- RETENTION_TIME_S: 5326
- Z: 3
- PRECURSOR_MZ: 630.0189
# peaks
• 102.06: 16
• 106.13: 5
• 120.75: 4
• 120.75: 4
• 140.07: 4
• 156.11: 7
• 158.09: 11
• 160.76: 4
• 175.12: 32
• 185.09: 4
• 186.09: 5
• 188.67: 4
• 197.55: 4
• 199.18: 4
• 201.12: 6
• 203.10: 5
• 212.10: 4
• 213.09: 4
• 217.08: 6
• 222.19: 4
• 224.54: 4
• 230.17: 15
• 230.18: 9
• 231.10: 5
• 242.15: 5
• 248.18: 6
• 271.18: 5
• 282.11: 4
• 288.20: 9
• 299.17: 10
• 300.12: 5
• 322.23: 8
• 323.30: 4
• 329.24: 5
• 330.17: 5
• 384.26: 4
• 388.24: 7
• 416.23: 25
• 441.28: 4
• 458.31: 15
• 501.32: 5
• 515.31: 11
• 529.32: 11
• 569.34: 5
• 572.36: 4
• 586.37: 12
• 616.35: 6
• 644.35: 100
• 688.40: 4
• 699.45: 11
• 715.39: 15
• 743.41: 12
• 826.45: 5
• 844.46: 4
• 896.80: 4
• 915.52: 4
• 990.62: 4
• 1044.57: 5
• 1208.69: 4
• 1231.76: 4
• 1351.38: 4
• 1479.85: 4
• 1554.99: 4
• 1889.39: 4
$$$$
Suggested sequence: (+229.16)-GEIDVTESELQGLLR 0.90
Error: +10.4 ppm
Explained intensity: 70%
Bond coverage: 11 of 14
Source protein: Pipsqueak, isoform O (psq, A0A6M3Q7H0)
Position in protein: 95-109
Precursor neutral mass: 1887.035 Da
Marked peaks: 175.12 [y1+ +R] | 288.20 [y2+ +L] | 458.31 [y4+ +GL] | 586.37 [y5+ +Q] | 699.45 [y6+ +L] | 915.52 [y8+ +SE] | 1044.57 [y9+ +E] | 416.23 [b2+ +(+229.16)-GE] | 529.32 [b3+ +I] | 644.35 [b4+ +D] | 743.41 [b5+ +V] | 844.46 [b6+ +T] | 158.09 [y1-NH3+] | 271.18 [y2-NH3+] | 384.26 [y3-NH3+] | 441.28 [y4-NH3+] | 569.34 [y5-NH3+] | 826.45 [b6-H2O+] | 388.24 [a2+] | 501.32 [a3+] | 616.35 [a4+] | 186.09 [internal-QG] | 201.12 [internal-VT] | 203.10 [internal-TE-CO] | 213.09 [internal-TE-H2O] | 217.08 [internal-ES] | 231.10 [internal-TE] | 242.15 [internal-LQ] | 299.17 [internal-LQG] | 330.17 [internal-VTE] | 102.06 [imm(E)] | 230.17 [whole tag]

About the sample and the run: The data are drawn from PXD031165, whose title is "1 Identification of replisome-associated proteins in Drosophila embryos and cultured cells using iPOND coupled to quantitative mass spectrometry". The sample was taken from Drosophila melanogaster. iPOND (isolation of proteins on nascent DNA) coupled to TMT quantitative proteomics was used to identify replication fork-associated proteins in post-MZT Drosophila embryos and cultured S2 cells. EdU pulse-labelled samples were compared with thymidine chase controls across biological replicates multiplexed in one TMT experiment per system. Enzymatic digestion was performed using trypsin. The experiment used HCD for fragmentation.